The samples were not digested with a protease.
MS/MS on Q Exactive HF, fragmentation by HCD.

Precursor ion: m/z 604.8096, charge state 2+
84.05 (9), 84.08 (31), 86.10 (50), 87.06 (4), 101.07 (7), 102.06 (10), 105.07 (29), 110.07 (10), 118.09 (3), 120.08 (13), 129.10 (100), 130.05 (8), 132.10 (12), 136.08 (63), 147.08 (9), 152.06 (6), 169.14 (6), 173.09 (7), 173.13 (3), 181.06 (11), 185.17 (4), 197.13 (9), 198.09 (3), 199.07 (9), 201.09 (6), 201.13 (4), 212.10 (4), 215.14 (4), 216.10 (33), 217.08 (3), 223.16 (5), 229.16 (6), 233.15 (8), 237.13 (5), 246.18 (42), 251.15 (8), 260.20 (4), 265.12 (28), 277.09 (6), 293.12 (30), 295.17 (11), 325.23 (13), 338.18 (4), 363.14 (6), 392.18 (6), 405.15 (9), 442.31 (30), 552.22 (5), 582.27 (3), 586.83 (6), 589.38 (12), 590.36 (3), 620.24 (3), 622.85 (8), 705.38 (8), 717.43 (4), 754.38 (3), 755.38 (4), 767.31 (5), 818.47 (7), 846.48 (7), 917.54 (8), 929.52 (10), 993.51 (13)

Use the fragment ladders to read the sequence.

From precursor m/z 604.8096 and charge 2+, the neutral mass comes to 1207.605 Da.

Series: y; read from: C-terminus; start: water plus a proton (19.018):
y1 118.09: +99.07 = V
y2 246.18: +128.09 = K
y4 442.31: +196.13 = a mass that would fit P + V
y5 589.38: +147.07 = F
y6 717.43: +128.05 = Q
y7 846.48: +129.05 = E
y8 993.51: +147.03 = M(+15.99)
The last y ion falls 215.10 short of MH+, which corresponds to a mass that would fit N + T, or Q + S

b ladder, read from the N-terminal end, beginning with a proton (1.007):
b2 216.10: +215.09 = a mass that would fit N + T, or Q + S
b3 363.14: +147.04 = M(+15.99)
b5 620.24: +257.10 = a mass that would fit A + W, or E + Q
b6 767.31: +147.07 = F

These steps get as far as <215.09>M(ox)EQF<196.13>KV, leaving the gaps open.

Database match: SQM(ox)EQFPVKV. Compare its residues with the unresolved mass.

215.09 Da is SQ, whose residues add up to 215.091.
196.13 Da is PV, whose residues add up to 196.121.
Peptide mass: 1207.591 Da (calculated).

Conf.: 0.99
Fragment ions: 118.09 is y1, 246.18 is y2, 442.31 is y4, 589.38 is y5, 717.43 is y6, 846.48 is y7, 993.51 is y8, 216.10 is b2, 363.14 is b3, 620.24 is b5, 767.31 is b6, 229.16 is y2-NH3, 929.52 is y8-CH4SO, 198.09 is b2-H2O, 199.07 is b2-NH3, 325.23 is int(PVK), 405.15 is int(QM(ox)E), 552.22 is int(M(ox)EQF), 84.05 is imm E-H2O, 84.08 is imm K-NH3, 101.07 is imm Q, 102.06 is imm E, 120.08 is imm F